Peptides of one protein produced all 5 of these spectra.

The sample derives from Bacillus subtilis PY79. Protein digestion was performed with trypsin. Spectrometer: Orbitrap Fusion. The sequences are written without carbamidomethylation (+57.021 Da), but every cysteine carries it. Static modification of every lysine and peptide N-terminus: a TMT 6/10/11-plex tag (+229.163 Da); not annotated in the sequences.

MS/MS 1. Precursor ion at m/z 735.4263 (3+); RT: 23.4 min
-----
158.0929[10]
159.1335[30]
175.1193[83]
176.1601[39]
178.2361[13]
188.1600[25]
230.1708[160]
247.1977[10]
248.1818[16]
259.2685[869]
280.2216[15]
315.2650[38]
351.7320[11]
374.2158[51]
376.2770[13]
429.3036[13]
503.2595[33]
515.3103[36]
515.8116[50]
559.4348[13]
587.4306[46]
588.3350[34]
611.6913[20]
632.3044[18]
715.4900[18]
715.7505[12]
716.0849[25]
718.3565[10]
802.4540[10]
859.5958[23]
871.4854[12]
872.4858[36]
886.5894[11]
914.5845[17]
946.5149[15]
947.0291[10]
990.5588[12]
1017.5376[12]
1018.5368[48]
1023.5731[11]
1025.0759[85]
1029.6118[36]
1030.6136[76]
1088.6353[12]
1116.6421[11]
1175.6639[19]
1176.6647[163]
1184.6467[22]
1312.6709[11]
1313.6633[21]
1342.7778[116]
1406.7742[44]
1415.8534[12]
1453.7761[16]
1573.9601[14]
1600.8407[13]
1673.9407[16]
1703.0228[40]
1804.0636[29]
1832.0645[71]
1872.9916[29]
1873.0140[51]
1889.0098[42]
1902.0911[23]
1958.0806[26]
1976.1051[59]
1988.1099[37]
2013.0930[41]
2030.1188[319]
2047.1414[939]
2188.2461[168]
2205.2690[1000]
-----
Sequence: KQAQDSVKEEAQR [firm, 99%]
Interpreted peaks: y1 175.1193; y3 374.2158; y4 503.2595; y5 632.3044; y7 1088.6353; y8 1175.6639; y8^2 588.3350; b1 587.4306; b2 715.4900; b4 914.5845; b5 1029.6118; b5^2 515.3103; b6 1116.6421; b11 1902.0911; y1-17 158.0929; a1 559.4348; a4 886.5894; intact tag 230.1708

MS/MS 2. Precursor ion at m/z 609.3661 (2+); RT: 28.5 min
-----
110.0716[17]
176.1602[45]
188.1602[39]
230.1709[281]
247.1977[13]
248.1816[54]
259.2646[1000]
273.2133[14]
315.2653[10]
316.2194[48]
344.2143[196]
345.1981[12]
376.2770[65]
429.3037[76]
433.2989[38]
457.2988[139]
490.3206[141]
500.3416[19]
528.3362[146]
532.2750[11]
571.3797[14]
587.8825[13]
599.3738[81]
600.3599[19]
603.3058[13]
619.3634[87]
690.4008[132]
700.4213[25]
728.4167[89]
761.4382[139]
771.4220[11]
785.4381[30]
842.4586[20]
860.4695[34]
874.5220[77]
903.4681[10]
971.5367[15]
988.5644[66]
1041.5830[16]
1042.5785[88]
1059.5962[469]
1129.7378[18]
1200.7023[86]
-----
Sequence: NLAAEGGK [firm, 99%]
Interpreted peaks: y1 376.2770; y2 433.2989; y3 490.3206; y4 619.3634; y5 690.4008; y6 761.4382; y7 874.5220; b1 344.2143; b2 457.2988; b3 528.3362; b4 599.3738; b5 728.4167; b6 785.4381; b7 842.4586; a1 316.2194; a2 429.3037; a3 500.3416; a4 571.3797; a5 700.4213; parent-18^2 600.3599; intact tag 230.1709

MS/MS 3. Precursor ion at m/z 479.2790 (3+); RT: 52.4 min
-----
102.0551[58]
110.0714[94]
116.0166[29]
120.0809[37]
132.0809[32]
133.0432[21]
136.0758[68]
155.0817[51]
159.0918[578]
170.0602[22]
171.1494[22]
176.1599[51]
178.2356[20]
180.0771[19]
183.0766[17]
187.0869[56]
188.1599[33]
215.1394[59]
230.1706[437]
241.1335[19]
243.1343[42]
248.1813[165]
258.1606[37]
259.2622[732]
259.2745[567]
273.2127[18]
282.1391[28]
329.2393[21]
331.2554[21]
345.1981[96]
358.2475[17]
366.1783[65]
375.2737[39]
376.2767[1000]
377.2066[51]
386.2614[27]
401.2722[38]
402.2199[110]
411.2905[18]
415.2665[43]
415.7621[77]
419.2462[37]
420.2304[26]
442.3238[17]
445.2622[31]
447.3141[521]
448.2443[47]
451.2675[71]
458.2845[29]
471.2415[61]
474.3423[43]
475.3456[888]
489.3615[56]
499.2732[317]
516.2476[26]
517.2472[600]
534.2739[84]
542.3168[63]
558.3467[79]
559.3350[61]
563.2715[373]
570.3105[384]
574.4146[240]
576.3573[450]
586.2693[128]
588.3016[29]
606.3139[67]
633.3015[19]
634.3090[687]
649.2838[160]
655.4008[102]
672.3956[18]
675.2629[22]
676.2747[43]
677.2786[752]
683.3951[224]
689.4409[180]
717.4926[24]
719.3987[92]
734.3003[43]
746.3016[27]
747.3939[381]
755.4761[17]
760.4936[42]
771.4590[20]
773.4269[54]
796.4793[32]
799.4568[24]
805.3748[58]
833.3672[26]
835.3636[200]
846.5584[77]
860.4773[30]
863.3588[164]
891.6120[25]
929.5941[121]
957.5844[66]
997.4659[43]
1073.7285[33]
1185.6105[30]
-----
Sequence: M[Oxidation]ADAILEAK [firm, 99%]
Interpreted peaks: y1 376.2767; y2 447.3141; y3 576.3573; y4 689.4409; b1 377.2066; b2 448.2443; b3 563.2715; b4 634.3090; b5 747.3939; b6 860.4773; y3-18 558.3467; y3-17 559.3350; b3-64 499.2732; b4-64 570.3105; b5-64 683.3951; b6-64 796.4793; a4 606.3139; a5 719.3987; imm. E 102.0551; intact tag 230.1706

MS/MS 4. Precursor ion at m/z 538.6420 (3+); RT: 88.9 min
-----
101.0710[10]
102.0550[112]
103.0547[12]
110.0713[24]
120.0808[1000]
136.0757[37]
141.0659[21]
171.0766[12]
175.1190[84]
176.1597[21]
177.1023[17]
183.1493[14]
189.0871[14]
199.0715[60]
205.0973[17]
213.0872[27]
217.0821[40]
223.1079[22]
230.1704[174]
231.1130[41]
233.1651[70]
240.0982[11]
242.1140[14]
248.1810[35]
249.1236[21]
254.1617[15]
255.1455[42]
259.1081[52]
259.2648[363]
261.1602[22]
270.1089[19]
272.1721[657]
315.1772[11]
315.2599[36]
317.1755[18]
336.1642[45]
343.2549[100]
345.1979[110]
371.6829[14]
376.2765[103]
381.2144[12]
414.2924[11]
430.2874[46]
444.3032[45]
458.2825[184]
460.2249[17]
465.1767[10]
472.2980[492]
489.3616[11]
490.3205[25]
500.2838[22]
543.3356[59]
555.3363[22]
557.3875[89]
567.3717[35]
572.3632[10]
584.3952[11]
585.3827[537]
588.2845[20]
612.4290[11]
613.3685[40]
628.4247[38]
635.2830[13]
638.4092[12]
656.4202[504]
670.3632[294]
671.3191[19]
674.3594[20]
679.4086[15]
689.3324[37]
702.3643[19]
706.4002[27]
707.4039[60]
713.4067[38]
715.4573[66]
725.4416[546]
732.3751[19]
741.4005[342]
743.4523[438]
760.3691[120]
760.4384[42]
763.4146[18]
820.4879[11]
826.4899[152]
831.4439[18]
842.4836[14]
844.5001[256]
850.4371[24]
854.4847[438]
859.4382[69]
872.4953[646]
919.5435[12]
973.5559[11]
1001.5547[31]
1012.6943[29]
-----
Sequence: DLPDALFIIDPR [firm, 99%]
Interpreted peaks: y1 175.1190; y2 272.1721; y4 500.2838; y5 613.3685; y6 760.4384; b1 345.1979; b2 458.2825; b3 555.3363; b4 670.3632; b5 741.4005; b6 854.4847; b7 1001.5547; y2-18 254.1617; y2-17 255.1455; a2 430.2874; a5 713.4067; a6 826.4899; a7 973.5559; imm. F 120.0808; intact tag 230.1704

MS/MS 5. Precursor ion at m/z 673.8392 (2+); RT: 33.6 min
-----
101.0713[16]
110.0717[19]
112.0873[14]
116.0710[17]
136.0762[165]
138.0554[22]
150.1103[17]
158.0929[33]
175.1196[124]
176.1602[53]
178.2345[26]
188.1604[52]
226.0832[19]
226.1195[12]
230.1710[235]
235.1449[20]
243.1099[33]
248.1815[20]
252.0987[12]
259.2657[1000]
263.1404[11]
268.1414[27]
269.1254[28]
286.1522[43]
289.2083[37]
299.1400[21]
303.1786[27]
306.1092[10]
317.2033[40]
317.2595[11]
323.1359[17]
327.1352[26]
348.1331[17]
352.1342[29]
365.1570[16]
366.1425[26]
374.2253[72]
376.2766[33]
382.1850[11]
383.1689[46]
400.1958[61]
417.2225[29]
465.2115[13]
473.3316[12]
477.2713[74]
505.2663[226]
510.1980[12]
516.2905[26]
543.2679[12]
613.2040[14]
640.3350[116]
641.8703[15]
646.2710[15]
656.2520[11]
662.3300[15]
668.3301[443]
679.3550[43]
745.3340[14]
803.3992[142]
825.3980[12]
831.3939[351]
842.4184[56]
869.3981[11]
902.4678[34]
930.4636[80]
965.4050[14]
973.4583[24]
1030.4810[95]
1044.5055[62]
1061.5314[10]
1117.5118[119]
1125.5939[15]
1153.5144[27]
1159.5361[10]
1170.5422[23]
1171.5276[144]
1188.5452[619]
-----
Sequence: SGMYYVNQR [firm, 99%]
Interpreted peaks: y1 175.1196; y2 303.1786; y3 417.2225; y4 516.2905; y5 679.3550; y6 842.4184; y7 973.4583; y8 1030.4810; b1 317.2033; b2 374.2253; b3 505.2663; b4 668.3301; b5 831.3939; b6 930.4636; b7 1044.5055; y1-17 158.0929; y2-17 286.1522; y3-17 400.1958; y5-17 662.3300; y6-17 825.3980; a1 289.2083; a3 477.2713; a4 640.3350; a5 803.3992; a6 902.4678; internal GMY 352.1342; imm. Q 101.0713; imm. R-17 112.0873; imm. Y 136.0762; intact tag 230.1710

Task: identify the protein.
Small ribosomal subunit protein uS2 (rpsB, P21464).

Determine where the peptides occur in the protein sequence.
NLAAEGGK (59-66), KQAQDSVKEEAQR (74-86), SGMYYVNQR (87-95), DLPDALFIIDPR (156-167), MADAILEAK (217-225).

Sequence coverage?
Coverage: 51 of 246 residues, 21%.